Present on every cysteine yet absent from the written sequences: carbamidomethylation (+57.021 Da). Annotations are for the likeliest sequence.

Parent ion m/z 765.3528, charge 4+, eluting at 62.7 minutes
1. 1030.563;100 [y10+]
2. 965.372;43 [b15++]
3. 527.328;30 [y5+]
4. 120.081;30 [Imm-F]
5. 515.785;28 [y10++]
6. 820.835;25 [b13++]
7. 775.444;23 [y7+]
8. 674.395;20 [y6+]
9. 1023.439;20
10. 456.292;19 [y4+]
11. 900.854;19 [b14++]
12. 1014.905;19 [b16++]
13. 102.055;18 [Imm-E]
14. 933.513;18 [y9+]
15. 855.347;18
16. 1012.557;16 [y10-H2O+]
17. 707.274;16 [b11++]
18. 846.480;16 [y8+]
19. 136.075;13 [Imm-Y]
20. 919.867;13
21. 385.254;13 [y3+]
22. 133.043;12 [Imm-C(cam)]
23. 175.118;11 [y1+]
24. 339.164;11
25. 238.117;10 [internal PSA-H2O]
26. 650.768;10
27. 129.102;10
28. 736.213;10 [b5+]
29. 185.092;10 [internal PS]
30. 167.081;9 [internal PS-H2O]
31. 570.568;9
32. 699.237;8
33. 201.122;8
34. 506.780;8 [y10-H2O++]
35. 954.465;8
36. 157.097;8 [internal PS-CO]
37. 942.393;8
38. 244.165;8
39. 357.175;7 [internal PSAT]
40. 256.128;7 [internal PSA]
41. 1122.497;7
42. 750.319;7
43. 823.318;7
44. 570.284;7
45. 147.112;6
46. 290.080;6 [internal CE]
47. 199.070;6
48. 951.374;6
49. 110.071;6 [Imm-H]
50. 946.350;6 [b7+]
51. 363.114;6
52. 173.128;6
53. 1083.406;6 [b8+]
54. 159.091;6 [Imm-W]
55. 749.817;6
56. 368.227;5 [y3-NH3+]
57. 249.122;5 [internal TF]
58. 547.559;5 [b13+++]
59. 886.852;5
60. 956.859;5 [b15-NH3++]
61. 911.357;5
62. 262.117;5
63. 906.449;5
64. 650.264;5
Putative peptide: YDCHCPIHWSGLNCEVPSATFAAPLR
Est. probability: 0.99
Competing matches: nothing close
Molecular formula: C134H196N38O39S3
Matched intensity: 74%
Bond coverage: 16 of 25
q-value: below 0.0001
Residues whose order the peaks leave open: Y1-C5, P6-I7, W9-G11, L12-N13, P24-L25

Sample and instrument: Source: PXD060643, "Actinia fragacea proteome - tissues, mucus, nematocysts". The sample comes from Actinia fragacea. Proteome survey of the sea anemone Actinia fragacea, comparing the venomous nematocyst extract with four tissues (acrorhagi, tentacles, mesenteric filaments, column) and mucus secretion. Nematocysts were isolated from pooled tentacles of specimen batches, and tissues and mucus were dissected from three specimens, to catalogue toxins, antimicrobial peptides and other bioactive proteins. Conditions of this sample: material: nematocysts; extract: SDT buffer protein extract, trypsin digest. Proteolysis was carried out with trypsin. Data were collected on Q Exactive HF.